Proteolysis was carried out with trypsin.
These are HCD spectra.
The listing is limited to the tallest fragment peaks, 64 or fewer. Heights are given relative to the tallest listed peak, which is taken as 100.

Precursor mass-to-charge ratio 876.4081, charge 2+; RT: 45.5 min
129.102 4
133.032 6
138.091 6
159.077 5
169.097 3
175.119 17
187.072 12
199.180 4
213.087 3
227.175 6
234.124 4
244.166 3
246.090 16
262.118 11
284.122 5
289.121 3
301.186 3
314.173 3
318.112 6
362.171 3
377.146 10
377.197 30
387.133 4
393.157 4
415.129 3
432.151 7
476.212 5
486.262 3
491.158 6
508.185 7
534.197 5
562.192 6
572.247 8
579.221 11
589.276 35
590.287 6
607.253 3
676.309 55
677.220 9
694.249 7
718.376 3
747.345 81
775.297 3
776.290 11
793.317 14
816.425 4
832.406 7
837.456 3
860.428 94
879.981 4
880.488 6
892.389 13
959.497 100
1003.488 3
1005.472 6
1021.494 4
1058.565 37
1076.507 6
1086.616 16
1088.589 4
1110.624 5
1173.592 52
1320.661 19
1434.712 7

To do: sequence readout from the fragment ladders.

With a charge of 2+, the precursor at m/z 876.4081 amounts to 1750.802 Da as a neutral molecule.

y series read C-terminus first; origin at water plus a proton (19.018):
y1 175.119: +156.101 = R
y3 377.197: +202.078 = tentatively A + M, or D + S, or T + T, order unknown
y5 589.276: +212.079 = tentatively D + P, order unknown
y6 676.309: +87.033 = S
y7 747.345: +71.036 = A
y8 860.428: +113.083 = L/I
y9 959.497: +99.069 = V
y10 1058.565: +99.068 = V
y11 1173.592: +115.027 = D
y12 1320.661: +147.069 = F
y13 1434.712: +114.051 = N
From the final y ion to the full peptide (MH+): 317.10 = an unread stretch

For the b series, read from the N-terminus and start from a proton (1.007):
b? 187.072: +186.065 = tentatively W, or A + D, or E + G, order unknown
b? 318.112: +131.040 = M
b? 432.151: +114.039 = N
b? 579.221: +147.070 = F
b? 694.249: +115.028 = D
b? 793.317: +99.068 = V
b? 892.389: +99.072 = V
b? 1005.472: +113.083 = L/I
b? 1076.507: +71.035 = A

Reading, N- to C-terminus: <gap 186.065>MNFDVVLAS<gap 212.079><gap 202.078>R (unresolved stretches are given as masses). Each L may be isoleucine.

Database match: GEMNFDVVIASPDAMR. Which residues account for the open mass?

GE accounts for the 186.065 gap (calc. 186.064).
PD accounts for the 212.079 gap (calc. 212.080).
AM accounts for the 202.078 gap (calc. 202.078).
Calculated mass 1750.802 Da; observed 1750.802 Da.

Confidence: 99%
Peak identities: 959.497 (y9); 860.428 (y8); 747.345 (y7); 676.309 (y6); 1173.592 (y11); 1058.565 (y10); 589.276 (y5); 377.197 (y3); 1320.661 (y12); 175.119 (y1); 246.090 (MN internal); 793.317 (b7); 892.389 (b8); 187.072 (b2); 776.290 (b7-NH3); 579.221 (b5); 262.118 (NF internal); 377.146 (NFD internal); 677.220 (b6-NH3); 572.247 (y5-NH3); 1434.712 (y13); 508.185 (MNFD internal); 432.151 (b4); 694.249 (b6); 1005.472 (b9); 562.192 (b5-NH3); 1076.507 (b10); 318.112 (b3); 476.212 (NFDV internal); 284.122 (PDA internal); 159.077 (a2); 393.157 (MNF internal); 234.124 (NF-CO internal); 213.087 (PD internal); 314.173 (DVV internal); 415.129 (b4-NH3); 362.171 (FDV internal)